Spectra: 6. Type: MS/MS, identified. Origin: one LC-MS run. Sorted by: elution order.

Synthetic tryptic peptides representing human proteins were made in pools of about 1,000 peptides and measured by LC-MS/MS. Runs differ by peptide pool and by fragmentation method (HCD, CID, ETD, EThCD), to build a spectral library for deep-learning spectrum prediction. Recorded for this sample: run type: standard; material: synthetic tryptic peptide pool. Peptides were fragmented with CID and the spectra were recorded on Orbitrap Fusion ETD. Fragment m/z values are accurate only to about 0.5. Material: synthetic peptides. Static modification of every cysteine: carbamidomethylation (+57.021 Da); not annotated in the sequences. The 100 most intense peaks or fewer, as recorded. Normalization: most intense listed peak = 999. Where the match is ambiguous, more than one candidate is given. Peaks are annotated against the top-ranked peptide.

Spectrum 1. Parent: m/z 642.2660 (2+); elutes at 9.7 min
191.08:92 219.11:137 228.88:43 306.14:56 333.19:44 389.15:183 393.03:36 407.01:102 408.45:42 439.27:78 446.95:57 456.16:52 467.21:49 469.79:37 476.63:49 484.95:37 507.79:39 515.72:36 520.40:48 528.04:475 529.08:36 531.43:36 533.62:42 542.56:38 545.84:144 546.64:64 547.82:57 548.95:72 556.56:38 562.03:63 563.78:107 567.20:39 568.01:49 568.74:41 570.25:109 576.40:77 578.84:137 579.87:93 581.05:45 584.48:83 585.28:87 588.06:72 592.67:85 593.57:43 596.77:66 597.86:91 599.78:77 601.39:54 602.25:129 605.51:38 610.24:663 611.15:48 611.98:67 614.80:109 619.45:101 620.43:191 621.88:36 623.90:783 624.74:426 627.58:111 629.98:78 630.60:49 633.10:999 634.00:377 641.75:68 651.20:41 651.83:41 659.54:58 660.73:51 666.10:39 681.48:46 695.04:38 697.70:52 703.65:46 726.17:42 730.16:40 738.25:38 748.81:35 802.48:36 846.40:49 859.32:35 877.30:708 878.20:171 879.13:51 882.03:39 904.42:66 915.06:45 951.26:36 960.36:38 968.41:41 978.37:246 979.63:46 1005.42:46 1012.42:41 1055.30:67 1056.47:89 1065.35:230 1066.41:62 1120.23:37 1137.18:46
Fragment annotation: y8 at 877.30, y9 at 978.37, y10 at 1065.35, b4-H2O at 389.15, y8 iso1 at 878.20, b2 at 219.11, b4 at 407.01, a2 at 191.08, y10 iso1 at 1066.41, b3 at 306.14, y3 at 333.19, b6 at 651.20, y9-H2O at 960.36, b11-NH3 at 1120.23, b9 at 951.26, y8-H2O at 859.32
Possible sequences:
- M[Oxidation]ASTPM[Oxidation]GNEGEK (0.99)
Intensity explained: 21% | Cleavages seen: 5 of 11 | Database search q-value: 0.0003

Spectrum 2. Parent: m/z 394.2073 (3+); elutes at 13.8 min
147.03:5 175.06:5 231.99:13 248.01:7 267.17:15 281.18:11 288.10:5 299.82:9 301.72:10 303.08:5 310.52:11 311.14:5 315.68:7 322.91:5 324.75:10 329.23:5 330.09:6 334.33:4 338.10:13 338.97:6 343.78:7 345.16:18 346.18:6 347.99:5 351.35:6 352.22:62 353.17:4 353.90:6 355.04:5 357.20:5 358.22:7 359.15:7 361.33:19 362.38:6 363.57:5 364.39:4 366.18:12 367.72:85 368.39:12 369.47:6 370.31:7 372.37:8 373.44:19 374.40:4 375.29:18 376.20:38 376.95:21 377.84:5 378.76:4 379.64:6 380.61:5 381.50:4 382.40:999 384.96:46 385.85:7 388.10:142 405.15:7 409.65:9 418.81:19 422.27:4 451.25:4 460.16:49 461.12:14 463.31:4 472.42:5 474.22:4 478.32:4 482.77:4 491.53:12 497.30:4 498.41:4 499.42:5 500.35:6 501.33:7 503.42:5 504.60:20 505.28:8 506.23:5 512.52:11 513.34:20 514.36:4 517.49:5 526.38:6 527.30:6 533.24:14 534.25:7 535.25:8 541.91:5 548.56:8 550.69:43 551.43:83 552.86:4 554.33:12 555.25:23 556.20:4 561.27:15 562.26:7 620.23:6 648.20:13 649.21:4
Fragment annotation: b7-H2O(2+) at 352.22, y4 at 460.16, y10-H2O(2+) at 513.34, y4 iso1 at 461.12
Possible sequences:
- HPVAQSTDGIR (0.90)
Intensity explained: 6% | Cleavages seen: 1 of 10 | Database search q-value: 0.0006

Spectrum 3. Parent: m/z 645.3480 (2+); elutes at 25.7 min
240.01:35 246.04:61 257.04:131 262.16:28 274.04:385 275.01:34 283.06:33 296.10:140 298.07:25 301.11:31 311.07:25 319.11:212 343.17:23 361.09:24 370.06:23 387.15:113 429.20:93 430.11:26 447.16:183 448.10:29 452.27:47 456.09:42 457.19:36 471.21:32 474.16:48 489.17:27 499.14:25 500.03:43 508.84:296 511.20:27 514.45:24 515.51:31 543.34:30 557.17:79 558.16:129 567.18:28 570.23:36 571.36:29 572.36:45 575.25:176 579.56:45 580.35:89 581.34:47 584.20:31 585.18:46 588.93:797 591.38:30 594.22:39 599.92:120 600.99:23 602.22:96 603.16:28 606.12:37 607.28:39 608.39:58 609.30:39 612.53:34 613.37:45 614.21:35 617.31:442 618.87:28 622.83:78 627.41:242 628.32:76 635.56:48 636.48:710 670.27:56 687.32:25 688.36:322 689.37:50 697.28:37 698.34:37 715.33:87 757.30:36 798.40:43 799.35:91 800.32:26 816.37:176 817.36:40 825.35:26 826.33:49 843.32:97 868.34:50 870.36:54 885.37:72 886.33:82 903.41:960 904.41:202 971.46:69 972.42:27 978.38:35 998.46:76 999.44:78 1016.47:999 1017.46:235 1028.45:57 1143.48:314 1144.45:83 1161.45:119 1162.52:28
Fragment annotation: y9 at 1016.47, y8 at 903.41, y10(2+) at 588.93, precursor-H2O(2+) at 636.48, b2 at 274.04, y6 at 688.36, b10 at 1143.48, y9(2+) at 508.84, y9 iso1 at 1017.46, y3 at 319.11, y8 iso1 at 904.41, y4 at 447.16, y7 at 816.37, y5 at 575.25, b2-NH3 at 257.04, y5-NH3 at 558.16, b3 at 387.15, b7 at 843.32, b5 at 602.22, y4-H2O at 429.20, y7-NH3 at 799.35, b6 at 715.33, b10 iso1 at 1144.45, y8-NH3 at 886.33, y9-NH3 at 999.44, y9-H2O at 998.46, y8-H2O at 885.37, b8 at 971.46, a2 at 246.04, b9 at 1028.45, y6-H2O at 670.27, y6 iso1 at 689.37, b7-NH3 at 826.33, b4 at 474.16, b5-NH3 at 585.18, y7-H2O at 798.40, b4-H2O at 456.09, y7 iso1 at 817.36, b6-H2O at 697.28, b6-NH3 at 698.34, y3-H2O at 301.11, b5-H2O at 584.20, y4 iso1 at 448.10, b5 iso1 at 603.16, y2 at 262.16, b8 iso1 at 972.42, b7-H2O at 825.35, y7-NH3 iso1 at 800.32, a6 at 687.32
Possible sequences:
- LCLSQLQKGDK (0.99)
Intensity explained: 74% | Cleavages seen: 10 of 10 | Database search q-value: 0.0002

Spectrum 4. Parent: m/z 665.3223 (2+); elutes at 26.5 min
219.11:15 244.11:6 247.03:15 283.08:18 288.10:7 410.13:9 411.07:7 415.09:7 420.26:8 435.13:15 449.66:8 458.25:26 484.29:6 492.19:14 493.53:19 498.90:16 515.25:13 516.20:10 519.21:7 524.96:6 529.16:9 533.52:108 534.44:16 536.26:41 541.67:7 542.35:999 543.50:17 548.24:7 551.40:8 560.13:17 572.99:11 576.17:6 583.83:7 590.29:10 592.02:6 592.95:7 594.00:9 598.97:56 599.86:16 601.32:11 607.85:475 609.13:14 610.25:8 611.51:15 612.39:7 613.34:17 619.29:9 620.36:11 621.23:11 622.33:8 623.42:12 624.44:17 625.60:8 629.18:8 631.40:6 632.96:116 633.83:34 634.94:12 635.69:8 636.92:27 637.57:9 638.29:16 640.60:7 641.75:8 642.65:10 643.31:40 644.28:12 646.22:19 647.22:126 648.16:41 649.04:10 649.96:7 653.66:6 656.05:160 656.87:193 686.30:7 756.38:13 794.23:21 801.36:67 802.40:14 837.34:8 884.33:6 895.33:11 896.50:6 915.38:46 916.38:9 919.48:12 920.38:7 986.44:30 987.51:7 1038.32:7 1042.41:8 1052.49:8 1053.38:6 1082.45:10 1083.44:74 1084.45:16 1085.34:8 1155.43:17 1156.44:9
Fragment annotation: y9(2+) at 542.35, y10(2+) at 607.85, precursor-H2O(2+) at 656.05, y5-NH3 at 647.22, y9-H2O(2+) at 533.52, y9 at 1083.44, y6 at 801.36, y10-H2O(2+) at 598.97, y7 at 915.38, y4 at 536.26, y8 at 986.44, y7(2+) at 458.25, b7 at 794.23, y9 iso1 at 1084.45, y6 iso1 at 802.40, y7 iso1 at 916.38, y8 iso1 at 987.51
Possible sequences:
- DMPANHQTFLR (0.99)
Intensity explained: 65% | Cleavages seen: 6 of 10 | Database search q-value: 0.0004

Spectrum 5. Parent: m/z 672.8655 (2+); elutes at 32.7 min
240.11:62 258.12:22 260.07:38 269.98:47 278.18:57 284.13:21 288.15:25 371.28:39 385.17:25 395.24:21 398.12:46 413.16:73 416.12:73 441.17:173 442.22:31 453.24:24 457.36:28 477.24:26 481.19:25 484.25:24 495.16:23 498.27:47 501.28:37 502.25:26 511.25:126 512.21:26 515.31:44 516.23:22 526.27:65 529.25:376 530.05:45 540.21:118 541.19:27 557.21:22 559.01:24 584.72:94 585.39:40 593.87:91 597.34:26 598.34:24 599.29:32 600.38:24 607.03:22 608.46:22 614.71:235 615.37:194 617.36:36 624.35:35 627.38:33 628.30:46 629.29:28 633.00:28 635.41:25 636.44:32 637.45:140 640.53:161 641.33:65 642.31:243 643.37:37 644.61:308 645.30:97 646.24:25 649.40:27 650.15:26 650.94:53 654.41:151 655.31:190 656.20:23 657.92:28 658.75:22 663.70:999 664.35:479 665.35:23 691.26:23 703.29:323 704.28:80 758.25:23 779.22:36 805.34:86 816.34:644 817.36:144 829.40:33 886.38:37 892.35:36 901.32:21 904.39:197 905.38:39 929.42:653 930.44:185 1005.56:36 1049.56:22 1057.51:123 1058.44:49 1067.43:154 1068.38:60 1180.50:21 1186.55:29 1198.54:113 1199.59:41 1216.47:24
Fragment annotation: precursor-H2O(2+) at 663.70, y7 at 929.42, y6 at 816.34, b5 at 529.25, y5 at 703.29, b6 at 642.31, b8 at 904.39, y7 iso1 at 930.44, y3 at 441.17, b9 at 1067.43, y6 iso1 at 817.36, y10(2+) at 637.45, b5-H2O at 511.25, y8 at 1057.51, y4 at 540.21, b10 at 1198.54, y9-H2O(2+) at 584.72, y9(2+) at 593.87, b7 at 805.34, y5 iso1 at 704.28, b4 at 416.12, b9 iso1 at 1068.38, y2 at 278.18, y8 iso1 at 1058.44, b3-H2O at 269.98, b4-H2O at 398.12, b5 iso1 at 530.05, b10 iso1 at 1199.59, b8 iso1 at 905.38, b6 iso1 at 643.37, a5 at 501.28, b8-H2O at 886.38, b6-H2O at 624.35, y3 iso1 at 442.22, y9 at 1186.55, y4 iso1 at 541.19, b3 at 288.15, b9-H2O at 1049.56, b10-H2O at 1180.50
Possible sequences:
- ASEKIIYVYMK (0.99)
Intensity explained: 63% | Cleavages seen: 10 of 10 | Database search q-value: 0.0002

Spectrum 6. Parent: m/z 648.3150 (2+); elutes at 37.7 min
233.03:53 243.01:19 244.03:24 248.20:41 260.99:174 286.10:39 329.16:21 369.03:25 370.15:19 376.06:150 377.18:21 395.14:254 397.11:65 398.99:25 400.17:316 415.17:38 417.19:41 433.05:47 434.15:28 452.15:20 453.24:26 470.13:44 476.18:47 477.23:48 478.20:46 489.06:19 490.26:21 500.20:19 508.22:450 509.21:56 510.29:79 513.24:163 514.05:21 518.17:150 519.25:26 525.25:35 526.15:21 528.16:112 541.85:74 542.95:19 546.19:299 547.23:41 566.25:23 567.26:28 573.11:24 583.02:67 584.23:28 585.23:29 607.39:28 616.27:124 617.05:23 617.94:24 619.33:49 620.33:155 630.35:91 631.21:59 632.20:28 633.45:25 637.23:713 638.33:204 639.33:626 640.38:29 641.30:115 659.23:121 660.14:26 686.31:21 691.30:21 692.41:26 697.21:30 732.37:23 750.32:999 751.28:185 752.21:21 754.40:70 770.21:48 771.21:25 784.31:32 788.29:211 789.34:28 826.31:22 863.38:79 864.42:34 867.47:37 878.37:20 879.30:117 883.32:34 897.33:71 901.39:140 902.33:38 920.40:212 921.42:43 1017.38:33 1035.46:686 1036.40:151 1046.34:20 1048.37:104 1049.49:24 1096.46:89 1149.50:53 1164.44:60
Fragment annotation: y6 at 750.32, y5 at 637.23, y9 at 1035.46, precursor-H2O(2+) at 639.33, y4 at 508.22, b5 at 546.19, y3 at 395.14, y8 at 920.40, b7 at 788.29, y5 iso1 at 638.33, y6 iso1 at 751.28, b2 at 260.99, y9 iso1 at 1036.40, y9(2+) or a5 at 518.17, b3 at 376.06, b8 at 901.39, b6 at 659.23, b6-H2O at 641.30, b5-H2O at 528.16, b9 at 1048.37, y7 at 863.38, y10 at 1164.44, y4 iso1 at 509.21, a2 at 233.03, b10 at 1149.50, y5-H2O at 619.33, b7-H2O at 770.21, b4 at 433.05, y8 iso1 at 921.42, b5 iso1 at 547.23, y2 at 248.20, b8 iso1 at 902.33, b8-H2O at 883.32, y7 iso1 at 864.42, b7 iso1 at 789.34, b6 iso1 at 660.14, b7-H2O iso1 at 771.21, b9 iso1 at 1049.49, y6-H2O at 732.37, y4-H2O at 490.26, b2-H2O at 243.01
Possible sequences:
- MEDGLLEIM[Oxidation]TK (0.99)
Intensity explained: 71% | Cleavages seen: 10 of 10 | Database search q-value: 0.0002